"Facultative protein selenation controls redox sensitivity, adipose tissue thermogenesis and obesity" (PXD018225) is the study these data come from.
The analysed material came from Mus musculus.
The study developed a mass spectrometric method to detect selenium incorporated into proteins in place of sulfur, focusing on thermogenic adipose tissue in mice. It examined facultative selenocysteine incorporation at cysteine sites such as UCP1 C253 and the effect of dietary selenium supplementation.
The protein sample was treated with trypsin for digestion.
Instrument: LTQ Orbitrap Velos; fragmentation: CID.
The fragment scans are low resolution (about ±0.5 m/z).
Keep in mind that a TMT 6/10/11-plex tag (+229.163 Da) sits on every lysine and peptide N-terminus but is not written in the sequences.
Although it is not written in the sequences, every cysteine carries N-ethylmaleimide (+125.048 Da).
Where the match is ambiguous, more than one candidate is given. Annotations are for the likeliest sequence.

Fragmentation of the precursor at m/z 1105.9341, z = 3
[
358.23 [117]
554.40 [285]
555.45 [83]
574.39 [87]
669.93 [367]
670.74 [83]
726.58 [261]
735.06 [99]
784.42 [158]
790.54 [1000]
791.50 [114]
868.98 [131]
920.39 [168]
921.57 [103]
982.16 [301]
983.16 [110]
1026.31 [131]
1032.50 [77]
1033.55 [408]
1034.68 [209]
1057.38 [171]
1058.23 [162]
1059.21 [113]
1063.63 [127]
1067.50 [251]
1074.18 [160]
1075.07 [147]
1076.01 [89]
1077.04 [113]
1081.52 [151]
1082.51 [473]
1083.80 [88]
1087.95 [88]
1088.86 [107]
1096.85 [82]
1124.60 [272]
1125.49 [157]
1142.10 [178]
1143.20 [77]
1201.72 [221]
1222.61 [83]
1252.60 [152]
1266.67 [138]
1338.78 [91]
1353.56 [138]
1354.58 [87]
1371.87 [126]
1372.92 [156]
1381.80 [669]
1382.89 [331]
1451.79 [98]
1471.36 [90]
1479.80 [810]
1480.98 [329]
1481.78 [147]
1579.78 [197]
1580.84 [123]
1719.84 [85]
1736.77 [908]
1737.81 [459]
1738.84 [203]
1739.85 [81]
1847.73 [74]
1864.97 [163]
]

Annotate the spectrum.
* 790.54 = b13++
* 1736.77 = y17
* 1479.80 = y29++
* 1381.80 = y27++
* 1737.81 = y17 M+1
* 1033.55 = b8
* 669.93 = b11++
* 982.16 = b17++
* 554.40 = b3
* 1124.60 = y11
* 726.58 = b12++
* 1067.50 = y10
* 1201.72 = b10
* 1034.68 = b8 M+1
* 1579.78 = b13
* 1142.10 = y22++
* 920.39 = b7
* 1864.97 = y18
* 784.42 = y8
* 1125.49 = y11 M+1
* 1252.60 = y12
* 1266.67 = b22++
* 1353.56 = y13
* 868.98 = y17++
* 1371.87 = b24++
* 1580.84 = b13 M+1
* 358.23 = b1
* 921.57 = b7 M+1
* 1451.79 = b12
* 1338.78 = b11
* 1354.58 = y13 M+1
* 574.39 = y6
* 555.45 = b3 M+1
* 1096.85 = b19++
* 1032.50 = b18++
* 1847.73 = y18-NH3

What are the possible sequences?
{"QPVPPTALPAHLQPSAQTQGPWPLASSGPR": 0.99}

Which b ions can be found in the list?
b1, b3, b7, b8, b10, b11, b12, b13, b17, b18, b19, b22 and b24.

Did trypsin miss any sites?
No, none.